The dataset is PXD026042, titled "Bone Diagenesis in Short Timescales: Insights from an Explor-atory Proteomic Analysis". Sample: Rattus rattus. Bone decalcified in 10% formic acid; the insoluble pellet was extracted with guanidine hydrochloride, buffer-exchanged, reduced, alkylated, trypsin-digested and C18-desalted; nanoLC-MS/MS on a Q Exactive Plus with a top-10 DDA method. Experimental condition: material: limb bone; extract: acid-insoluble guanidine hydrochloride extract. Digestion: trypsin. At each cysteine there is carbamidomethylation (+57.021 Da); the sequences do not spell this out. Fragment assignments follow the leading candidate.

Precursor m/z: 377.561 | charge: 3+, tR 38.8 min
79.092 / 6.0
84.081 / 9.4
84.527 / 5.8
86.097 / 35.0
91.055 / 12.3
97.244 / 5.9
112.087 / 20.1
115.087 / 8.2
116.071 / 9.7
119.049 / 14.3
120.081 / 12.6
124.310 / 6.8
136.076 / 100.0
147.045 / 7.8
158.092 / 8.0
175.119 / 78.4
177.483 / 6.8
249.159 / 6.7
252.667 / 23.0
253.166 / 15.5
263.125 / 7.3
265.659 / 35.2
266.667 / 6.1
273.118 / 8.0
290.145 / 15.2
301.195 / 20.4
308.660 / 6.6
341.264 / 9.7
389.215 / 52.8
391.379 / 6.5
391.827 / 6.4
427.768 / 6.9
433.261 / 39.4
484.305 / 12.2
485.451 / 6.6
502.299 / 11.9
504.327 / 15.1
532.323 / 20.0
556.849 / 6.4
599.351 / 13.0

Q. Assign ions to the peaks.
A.
| m/z | ion |
|---|---|
| 175.119 | y1 +R |
| 290.145 | y2 +D |
| 389.215 | y3 +V |
| 502.299 | y4 +L |
| 599.351 | y5 +P |
| 427.768 | y7++ +RV |
| 484.305 | y8++ +L |
| 433.261 | b3 +YLR |
| 532.323 | b4 +V |
| 266.667 | b4++ |
| 158.092 | y1-NH3 |
| 273.118 | y2-NH3 |
| 249.159 | a2 |
| 504.327 | a4 |
| 86.097 | L/I immonium |
| 112.087 | R-NH3 immonium |
| 136.076 | Y immonium |

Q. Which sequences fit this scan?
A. {"YLRVPLVDR": 0.99}